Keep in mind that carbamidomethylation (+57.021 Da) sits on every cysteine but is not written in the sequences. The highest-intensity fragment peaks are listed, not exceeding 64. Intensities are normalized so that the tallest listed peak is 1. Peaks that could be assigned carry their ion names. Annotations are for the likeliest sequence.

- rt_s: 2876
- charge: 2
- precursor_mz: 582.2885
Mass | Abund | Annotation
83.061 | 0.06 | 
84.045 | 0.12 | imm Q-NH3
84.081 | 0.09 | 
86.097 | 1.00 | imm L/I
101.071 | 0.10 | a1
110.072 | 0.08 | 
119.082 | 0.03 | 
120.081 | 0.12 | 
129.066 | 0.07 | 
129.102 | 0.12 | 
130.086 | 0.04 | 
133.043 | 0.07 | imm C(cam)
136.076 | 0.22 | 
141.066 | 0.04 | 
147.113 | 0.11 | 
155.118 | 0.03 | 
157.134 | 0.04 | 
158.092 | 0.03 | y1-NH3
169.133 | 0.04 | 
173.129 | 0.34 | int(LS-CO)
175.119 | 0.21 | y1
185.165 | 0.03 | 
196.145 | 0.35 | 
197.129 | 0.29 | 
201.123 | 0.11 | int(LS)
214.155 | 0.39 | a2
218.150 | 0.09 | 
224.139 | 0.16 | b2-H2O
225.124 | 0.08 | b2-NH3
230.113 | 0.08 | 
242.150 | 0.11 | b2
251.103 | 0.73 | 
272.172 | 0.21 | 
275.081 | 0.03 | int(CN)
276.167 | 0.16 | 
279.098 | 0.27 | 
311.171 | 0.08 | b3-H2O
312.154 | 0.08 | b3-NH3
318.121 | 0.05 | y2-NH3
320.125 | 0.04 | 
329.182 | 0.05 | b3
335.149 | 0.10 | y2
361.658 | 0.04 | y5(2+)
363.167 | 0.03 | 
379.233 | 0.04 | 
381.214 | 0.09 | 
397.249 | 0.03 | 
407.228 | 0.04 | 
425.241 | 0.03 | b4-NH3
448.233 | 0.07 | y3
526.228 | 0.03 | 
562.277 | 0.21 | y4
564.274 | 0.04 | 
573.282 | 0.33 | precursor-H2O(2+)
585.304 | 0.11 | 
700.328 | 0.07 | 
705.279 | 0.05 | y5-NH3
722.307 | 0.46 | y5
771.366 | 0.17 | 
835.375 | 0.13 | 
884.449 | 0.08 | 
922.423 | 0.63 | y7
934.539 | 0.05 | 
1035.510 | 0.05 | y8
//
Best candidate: QLSLCNLCR
Confidence: near certain
Calculated mass: 1162.5587 Da
Share of listed intensity explained: 54%
Backbone bonds with an ion: 8 of 8
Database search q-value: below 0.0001
Species: Myxococcus xanthus

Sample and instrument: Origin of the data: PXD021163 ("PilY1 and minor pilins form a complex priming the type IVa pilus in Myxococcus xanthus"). Sample from Myxococcus xanthus DK 1622. Sample details: strain: DK1622 derivative. Proteolytic enzyme: trypsin. Measured on Q Exactive.